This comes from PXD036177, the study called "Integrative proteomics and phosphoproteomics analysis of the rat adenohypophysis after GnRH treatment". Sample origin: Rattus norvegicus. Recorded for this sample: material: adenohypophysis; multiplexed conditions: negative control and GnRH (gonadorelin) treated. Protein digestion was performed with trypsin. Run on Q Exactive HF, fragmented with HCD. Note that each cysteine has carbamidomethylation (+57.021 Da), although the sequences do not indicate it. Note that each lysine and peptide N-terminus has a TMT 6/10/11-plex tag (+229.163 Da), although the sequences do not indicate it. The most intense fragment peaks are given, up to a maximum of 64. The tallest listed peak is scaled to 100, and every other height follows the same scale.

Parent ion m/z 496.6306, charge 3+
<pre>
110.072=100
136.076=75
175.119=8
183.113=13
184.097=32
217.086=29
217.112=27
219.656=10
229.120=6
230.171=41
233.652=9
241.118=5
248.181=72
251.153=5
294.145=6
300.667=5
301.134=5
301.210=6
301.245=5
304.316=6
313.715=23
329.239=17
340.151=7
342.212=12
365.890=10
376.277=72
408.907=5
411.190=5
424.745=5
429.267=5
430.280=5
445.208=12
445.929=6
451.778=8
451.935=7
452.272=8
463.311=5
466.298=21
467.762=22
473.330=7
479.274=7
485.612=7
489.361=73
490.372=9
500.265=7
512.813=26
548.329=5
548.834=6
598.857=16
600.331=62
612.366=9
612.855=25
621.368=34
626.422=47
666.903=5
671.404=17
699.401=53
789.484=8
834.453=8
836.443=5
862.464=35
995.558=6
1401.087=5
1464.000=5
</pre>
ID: AQGNVYHLK, probability 0.99
Formula: C62[13C]8H112N16[15N]2O17
Precursor mass error: +2.5 ppm
Explained intensity: 52%
Cleavages seen: 7 of 8
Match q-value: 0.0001
Species: Rattus norvegicus
Residues whose order the peaks leave open: G3-N4
Fragment ions: 110.072 -> immonium H | 136.076 -> immonium Y | 489.361 -> y(2) | 376.277 -> y(1) | 600.331 -> b(4) | 699.401 -> b(5) | 626.422 -> y(3) | 230.171 -> intact tag | 862.464 -> b(6) | 313.715 -> y(3) 2+ | 671.404 -> a(5) | 789.484 -> y(4) | 500.265 -> b(7) 2+ | 301.210 -> b(1) | 429.267 -> b(2) | 251.153 -> internal HL